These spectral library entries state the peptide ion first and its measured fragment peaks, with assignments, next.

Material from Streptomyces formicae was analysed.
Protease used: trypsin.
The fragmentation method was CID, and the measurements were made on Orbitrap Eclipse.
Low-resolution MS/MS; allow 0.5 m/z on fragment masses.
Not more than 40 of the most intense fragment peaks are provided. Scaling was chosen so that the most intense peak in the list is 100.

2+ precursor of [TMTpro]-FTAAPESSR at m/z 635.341
349.15	39	y3
424.32	8	a1
452.28	34	b1
458.22	9	?
515.21	12	?
542.50	7	?
553.38	13	b2
558.22	14	y5-NH3
575.23	28	y5
580.31	9	?
582.73	27	?
583.35	10	?
600.38	44	?
609.20	14	?
613.33	19	?
613.99	10	?
614.39	7	?
615.13	18	?
617.33	22	?
620.34	11	?
624.38	21	b3
626.30	60	precursor-H2O++
646.31	8	y6
695.40	73	b4
717.38	11	y7
813.48	11	?
818.46	45	y8
921.50	46	b6
933.38	13	?
965.45	14	?
1040.57	21	?
1095.58	13	b8
1108.57	20	?
1109.55	56	?
1110.56	22	?
1111.54	37	?
1112.59	100	?
1113.59	78	?
1114.61	77	?
1115.57	44	?
ID confidence: confident, 99%

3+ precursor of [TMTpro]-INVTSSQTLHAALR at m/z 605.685
359.19	26	y3
366.64	31	?
392.16	26	?
401.28	51	?
401.75	25	?
430.23	60	y4
452.25	44	?
452.77	68	?
453.26	26	?
498.80	27	y9++
532.32	54	b2
542.30	28	y10++
559.28	34	?
559.80	55	?
567.37	100	y5
568.28	75	?
568.87	33	?
570.74	26	?
579.76	28	?
584.84	40	?
588.28	46	?
594.13	73	?
600.04	28	precursor-H2O+++
631.39	75	b3
680.41	57	y6
681.50	28	y6 isotope
693.85	45	b10++
729.37	35	b11++
732.52	41	b4
733.43	28	?
764.44	28	b12++ or y7-NH3
764.93	26	?
781.45	81	y7
782.47	53	y7 isotope
819.55	37	b5
821.44	39	b13++
830.36	34	?
830.94	44	?
909.59	28	y8
912.50	30	?
ID confidence: confident, 99%

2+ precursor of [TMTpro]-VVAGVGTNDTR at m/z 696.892
276.14	47	y2
404.28	27	b1
503.37	16	b2
507.34	17	?
574.41	13	b3
577.00	12	?
605.83	18	?
606.36	44	y5
606.96	10	?
636.39	12	?
637.06	12	?
643.31	11	?
661.02	12	?
661.70	24	?
662.19	10	?
670.45	12	?
674.90	9	?
678.63	12	?
679.19	24	?
687.93	40	precursor-H2O++
688.49	15	?
715.06	11	?
730.50	10	b5
791.32	29	?
791.86	11	?
819.38	10	y8
877.52	17	?
878.49	18	?
890.46	18	y9
966.51	16	?
967.02	21	?
989.50	40	y10
1117.65	100	b9
1118.66	17	b9 isotope
1232.72	16	?
1234.65	17	?
1235.61	19	?
1236.64	29	?
1237.69	33	?
1238.66	12	?
ID confidence: confident, 99%